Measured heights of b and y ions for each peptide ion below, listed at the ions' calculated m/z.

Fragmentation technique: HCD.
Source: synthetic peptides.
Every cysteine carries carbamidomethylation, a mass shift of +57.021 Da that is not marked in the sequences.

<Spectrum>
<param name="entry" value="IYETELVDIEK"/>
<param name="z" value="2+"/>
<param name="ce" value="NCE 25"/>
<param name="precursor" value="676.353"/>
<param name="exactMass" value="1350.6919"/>
<Mz>147.113 276.155 277.155 389.239 406.197 504.266 507.245 603.335 619.811 636.288 716.419 749.372 845.461 848.440 946.509 963.467 1075.552 1076.551 1238.615</Mz>
<i>3.0 4.0 71.0 4.0 16.0 17.0 5.0 16.0 9.0 6.0 21.0 4.0 19.0 2.0 54.0 2.0 100.0 34.0 24.0</i>
<ann>"y1" "y2" "b2" "y3" "b3" "y4" "b4" "y5" "y10++" "b5" "y6" "b6" "y7" "b7" "y8" "b8" "y9" "b9" "y10"</ann>
</Spectrum>

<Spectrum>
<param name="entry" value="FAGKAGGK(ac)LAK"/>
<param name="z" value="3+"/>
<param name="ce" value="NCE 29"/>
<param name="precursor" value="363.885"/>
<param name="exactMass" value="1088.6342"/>
<Mz>147.113 218.150 219.113 331.234 380.211 407.761 436.272 471.790 501.340 558.361 615.382 686.420 759.415 814.515 871.536</Mz>
<i>13.0 11.0 7.0 10.0 2.0 21.0 26.0 38.0 3.0 8.0 53.0 100.0 2.0 3.0 2.0</i>
<ann>"y1" "y2" "b2" "y3" "b8++" "y8++" "y9++" "y10++" "y4" "y5" "y6" "y7" "b8" "y8" "y9"</ann>
</Spectrum>

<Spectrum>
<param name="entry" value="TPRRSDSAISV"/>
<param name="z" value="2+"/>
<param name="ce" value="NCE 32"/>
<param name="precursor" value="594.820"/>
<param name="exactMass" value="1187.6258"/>
<Mz>118.086 205.118 318.202 357.188 400.704 436.223 492.765 495.770 511.310 536.281 544.296 713.369 834.432</Mz>
<i>7.5 52.2 3.0 100.0 13.4 28.4 35.8 6.0 3.0 28.4 20.9 4.5 4.5</i>
<ann>"y1" "y2" "y3" "b6++" "b7++" "b8++" "b9++" "y9++" "b4" "b10++" "y10++" "b6" "y8"</ann>
</Spectrum>

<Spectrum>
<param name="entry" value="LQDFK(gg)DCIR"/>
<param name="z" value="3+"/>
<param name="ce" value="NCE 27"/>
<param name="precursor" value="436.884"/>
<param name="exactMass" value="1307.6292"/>
<Mz>175.119 242.150 288.203 357.177 373.695 403.203 431.209 448.234 476.737 504.245 534.251 563.261 805.398 952.467 1067.494</Mz>
<i>18.0 26.0 13.0 15.0 2.0 24.0 4.0 49.0 23.0 8.0 16.0 100.0 17.0 4.0 2.0</i>
<ann>"y1" "b2" "y2" "b3" "b5++" "y5++" "b6++" "y3" "y6++" "b4" "y7++" "y4" "y5" "y6" "y7"</ann>
</Spectrum>

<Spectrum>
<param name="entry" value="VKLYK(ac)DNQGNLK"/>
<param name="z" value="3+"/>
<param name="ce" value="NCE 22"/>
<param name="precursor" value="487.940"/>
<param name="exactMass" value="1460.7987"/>
<Mz>147.113 228.171 260.197 280.164 337.185 337.715 341.255 374.240 394.698 395.229 431.261 452.250 479.751 504.318 516.280 559.320 561.283 601.812 617.825 658.354 673.363 674.424 681.872 788.390 789.451 903.493 958.495</Mz>
<i>18.0 33.0 7.0 2.0 9.0 29.0 9.0 2.0 7.0 16.0 100.0 21.0 34.0 16.0 30.0 34.0 23.0 6.0 44.0 6.0 46.0 13.0 35.0 28.0 15.0 10.0 4.0</i>
<ann>"y1" "b2" "y2" "y5++" "y6++" "b5++" "b3" "y3" "y7++" "b6++" "y4" "b7++" "y8++" "b4" "b8++" "y5" "y9++" "b10++" "y10++" "b11++" "y6" "b5" "y11++" "y7" "b6" "b7" "y8"</ann>
</Spectrum>

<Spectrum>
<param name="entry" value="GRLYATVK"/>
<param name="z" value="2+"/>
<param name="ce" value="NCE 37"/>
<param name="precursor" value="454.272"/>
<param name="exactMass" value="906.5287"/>
<Mz>147.113 214.130 246.181 281.161 327.214 331.685 347.229 418.266 490.277 561.314 581.329 662.362 694.413 761.430</Mz>
<i>100.0 18.0 22.0 2.0 9.0 6.0 4.0 4.0 22.0 67.0 3.0 98.0 2.0 12.0</i>
<ann>"y1" "b2" "y2" "b5++" "b3" "b6++" "y3" "y4" "b4" "b5" "y5" "b6" "y6" "b7"</ann>
</Spectrum>

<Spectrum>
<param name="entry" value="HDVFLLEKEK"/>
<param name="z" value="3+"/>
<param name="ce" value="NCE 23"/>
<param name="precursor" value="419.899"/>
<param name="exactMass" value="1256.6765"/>
<Mz>147.113 202.629 253.093 267.150 276.155 306.661 323.692 352.162 363.203 380.234 404.250 453.768 499.230 503.303 533.293 556.293 560.816 612.314 646.377 725.398 759.461 854.441</Mz>
<i>9.0 3.0 8.0 6.0 7.0 9.0 32.0 25.0 3.0 10.0 16.0 2.0 100.0 6.0 75.0 12.0 16.0 82.0 78.0 10.0 9.0 6.0</i>
<ann>"y1" "y3++" "b2" "y4++" "y2" "b5++" "y5++" "b3" "b6++" "y6++" "y3" "y7++" "b4" "y8++" "y4" "b9++" "y9++" "b5" "y5" "b6" "y6" "b7"</ann>
</Spectrum>

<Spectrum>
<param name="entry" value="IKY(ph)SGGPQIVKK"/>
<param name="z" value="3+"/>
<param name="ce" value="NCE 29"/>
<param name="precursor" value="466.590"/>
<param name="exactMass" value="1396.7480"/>
<Mz>147.113 242.186 244.184 275.208 343.649 356.739 374.276 385.250 392.175 413.761 456.205 457.277 485.216 487.360 512.747 572.248 578.792 615.419 626.328 629.269 642.839 686.291 712.472 769.493 783.344 826.515 911.402 913.547 1024.486 1123.555 1156.576</Mz>
<i>39.0 7.0 4.0 49.0 9.0 55.0 57.0 15.0 11.0 10.0 46.0 9.0 8.0 87.0 10.0 5.0 61.0 31.0 1.0 11.0 91.0 100.0 19.0 4.0 6.0 8.0 37.0 4.0 7.0 6.0 1.0</i>
<ann>"y1" "b2" "y4++" "y2" "b6++" "y6++" "y3" "y7++" "b7++" "y8++" "b8++" "y9++" "b3" "y4" "b9++" "b4" "y10++" "y5" "b11++" "b5" "y11++" "b6" "y6" "y7" "b7" "y8" "b8" "y9" "b9" "b10" "y10"</ann>
</Spectrum>

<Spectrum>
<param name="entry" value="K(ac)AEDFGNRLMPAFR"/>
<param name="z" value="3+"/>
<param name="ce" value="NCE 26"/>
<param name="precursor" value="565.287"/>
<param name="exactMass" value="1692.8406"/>
<Mz>175.119 242.150 371.193 480.730 486.219 490.277 531.287 537.272 602.793 604.821 662.335 726.856 734.402 762.375</Mz>
<i>2.0 12.0 4.0 2.0 4.0 9.0 7.0 3.0 2.0 28.0 22.0 100.0 2.0 65.0</i>
<ann>"y1" "b2" "b3" "b8++" "b4" "y4" "y9++" "b9++" "b10++" "y10++" "y11++" "y12++" "y6" "y13++"</ann>
</Spectrum>

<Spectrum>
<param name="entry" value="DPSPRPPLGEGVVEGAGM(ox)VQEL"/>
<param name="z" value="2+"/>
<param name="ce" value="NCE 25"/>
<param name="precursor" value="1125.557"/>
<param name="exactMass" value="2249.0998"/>
<Mz>132.102 300.119 389.203 488.271 553.273 692.328 763.365 779.897 808.407 820.387 860.462 881.925 931.459 949.430 976.001 995.489 1019.517 1046.526 1048.498 1060.010 1068.044 1202.616 1301.685 1430.727</Mz>
<i>9.0 5.0 29.0 13.0 28.0 18.0 7.0 5.0 14.0 35.0 17.0 42.0 43.0 25.0 63.0 62.0 37.0 12.0 18.0 100.0 29.0 25.0 28.0 14.0</i>
<ann>"y1" "b3" "y3" "y4" "b5" "y6" "y7" "b16++" "b17++" "y8" "b8" "b18++" "b19++" "y9" "y19++" "b20++" "y20++" "b10" "y10" "b21++" "y21++" "b12" "b13" "b14"</ann>
</Spectrum>

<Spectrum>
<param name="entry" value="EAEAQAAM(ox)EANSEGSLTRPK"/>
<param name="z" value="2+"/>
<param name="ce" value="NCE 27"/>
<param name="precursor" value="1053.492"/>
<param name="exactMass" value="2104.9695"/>
<Mz>244.166 400.267 401.167 501.314 529.225 600.262 671.299 758.452 789.383 853.412 888.931 931.913 953.452 974.527 1088.569 1159.607 1288.649 1435.685 1506.722 1577.759</Mz>
<i>66.7 33.3 33.3 33.3 66.7 66.7 66.7 100.0 66.7 66.7 100.0 33.3 66.7 66.7 100.0 100.0 100.0 66.7 66.7 66.7</i>
<ann>"y2" "y3" "b4" "y4" "b5" "b6" "b7" "y7" "y15++" "y16++" "y17++" "b18++" "y18++" "y9" "y10" "y11" "y12" "y13" "y14" "y15"</ann>
</Spectrum>

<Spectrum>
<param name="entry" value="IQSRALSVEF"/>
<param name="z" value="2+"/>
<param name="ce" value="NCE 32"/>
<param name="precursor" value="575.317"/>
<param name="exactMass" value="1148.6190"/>
<Mz>166.086 242.150 295.129 329.182 335.206 378.722 428.256 485.283 492.777 556.320 669.404 756.436 821.452 855.505 908.484 984.547 1036.542</Mz>
<i>90.2 13.0 10.9 1.1 3.3 9.8 3.3 7.6 1.1 7.6 28.3 81.5 2.2 100.0 43.5 81.5 12.0</i>
<ann>"y1" "b2" "y2" "b3" "b6++" "b7++" "b8++" "b4" "b9++" "b5" "b6" "b7" "y7" "b8" "y8" "b9" "y9"</ann>
</Spectrum>

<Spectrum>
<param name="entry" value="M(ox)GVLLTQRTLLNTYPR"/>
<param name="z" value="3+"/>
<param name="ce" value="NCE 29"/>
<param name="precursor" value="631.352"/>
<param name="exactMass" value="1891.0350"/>
<Mz>175.119 205.064 272.172 304.133 417.217 435.235 536.283 567.325 631.348 650.326 681.878 738.420 763.410 794.962 844.496 873.007 977.541</Mz>
<i>2.0 12.0 1.0 25.0 3.0 1.0 2.0 2.0 100.0 5.0 28.0 30.0 5.0 71.0 10.0 11.0 1.0</i>
<ann>"y1" "b2" "y2" "b3" "b4" "y3" "y4" "y9++" "b6" "y5" "y11++" "y12++" "y6" "y13++" "y14++" "y15++" "y8"</ann>
</Spectrum>